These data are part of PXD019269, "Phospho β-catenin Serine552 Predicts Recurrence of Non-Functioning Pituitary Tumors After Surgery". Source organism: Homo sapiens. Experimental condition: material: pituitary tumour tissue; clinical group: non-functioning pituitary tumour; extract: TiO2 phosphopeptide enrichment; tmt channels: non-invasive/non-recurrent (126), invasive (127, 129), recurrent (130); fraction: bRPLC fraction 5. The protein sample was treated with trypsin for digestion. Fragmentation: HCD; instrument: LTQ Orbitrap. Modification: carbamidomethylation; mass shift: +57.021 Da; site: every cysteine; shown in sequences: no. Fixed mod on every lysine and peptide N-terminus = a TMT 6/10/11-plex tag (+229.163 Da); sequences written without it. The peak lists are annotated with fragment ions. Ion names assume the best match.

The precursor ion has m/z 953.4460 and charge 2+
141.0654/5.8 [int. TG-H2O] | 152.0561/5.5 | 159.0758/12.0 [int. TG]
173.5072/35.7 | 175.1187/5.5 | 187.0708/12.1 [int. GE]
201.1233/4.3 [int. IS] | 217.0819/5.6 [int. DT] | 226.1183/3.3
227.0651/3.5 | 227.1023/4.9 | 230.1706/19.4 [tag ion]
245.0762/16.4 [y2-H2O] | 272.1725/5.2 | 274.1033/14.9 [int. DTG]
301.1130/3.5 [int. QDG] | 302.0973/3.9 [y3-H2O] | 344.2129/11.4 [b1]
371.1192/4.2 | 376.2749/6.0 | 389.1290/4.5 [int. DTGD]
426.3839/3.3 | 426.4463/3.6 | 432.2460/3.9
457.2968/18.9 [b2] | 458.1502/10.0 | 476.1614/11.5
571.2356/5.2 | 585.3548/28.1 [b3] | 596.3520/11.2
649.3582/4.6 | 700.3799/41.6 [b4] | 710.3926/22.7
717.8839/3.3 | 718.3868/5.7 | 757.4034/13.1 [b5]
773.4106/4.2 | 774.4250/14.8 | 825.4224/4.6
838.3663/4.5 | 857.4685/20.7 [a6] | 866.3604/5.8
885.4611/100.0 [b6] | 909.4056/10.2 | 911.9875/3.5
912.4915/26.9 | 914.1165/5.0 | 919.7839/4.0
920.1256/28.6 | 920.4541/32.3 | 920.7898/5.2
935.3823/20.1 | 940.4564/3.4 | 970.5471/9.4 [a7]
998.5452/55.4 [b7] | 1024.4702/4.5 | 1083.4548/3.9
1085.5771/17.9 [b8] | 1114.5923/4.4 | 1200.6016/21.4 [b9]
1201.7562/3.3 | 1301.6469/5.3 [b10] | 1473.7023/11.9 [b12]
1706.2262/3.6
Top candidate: NLQDGQISDTGDLGED
Probability: 99%
Modifications: only the fixed ones | Molecular formula: C74[13C]4H125N20[15N]O34 | Mass error: -1.5 ppm | Intensity explained: 57% | Bonds covered: 11 of 15 | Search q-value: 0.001 | From protein: Kinesin-like protein KIF21A (KIF21A, Q7Z4S6) | Location: 1655-1670 | Species: Homo sapiens | Neutral mass: 1904.877 Da | Peptide ends: one end was not made by the enzyme